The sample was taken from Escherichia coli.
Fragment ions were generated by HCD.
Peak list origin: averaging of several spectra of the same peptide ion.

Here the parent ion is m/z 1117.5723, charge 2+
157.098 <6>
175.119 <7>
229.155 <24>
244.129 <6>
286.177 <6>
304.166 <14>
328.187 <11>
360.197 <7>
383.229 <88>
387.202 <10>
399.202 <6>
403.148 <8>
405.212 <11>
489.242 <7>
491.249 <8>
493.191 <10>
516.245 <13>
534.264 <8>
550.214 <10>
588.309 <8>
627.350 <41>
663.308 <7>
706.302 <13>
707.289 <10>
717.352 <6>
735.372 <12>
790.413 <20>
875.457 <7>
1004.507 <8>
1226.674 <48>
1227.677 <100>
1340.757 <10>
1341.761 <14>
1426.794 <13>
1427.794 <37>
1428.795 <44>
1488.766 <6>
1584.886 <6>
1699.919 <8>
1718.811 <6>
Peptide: IFTED(+45.99)GVSIPVTVIEVEANR - 90%
Chemical formula: C98H160N24O33S
Monoisotopic mass: 2233.1300 Da
Backbone bonds with an ion: 8 of 19
Protein: Large ribosomal subunit protein uL3 (rplC, P60438)
Protein positions: 14-33
Species: Escherichia coli
Residues whose order the peaks leave open: I1-E4, D5-V7, S8-I9, P10-I14, A18-N19
Marked peaks:
175.12	y1
360.20	y3
489.24	y4
491.25	b4
588.31	y5
717.35	y6
1226.67	y11
1426.79	y13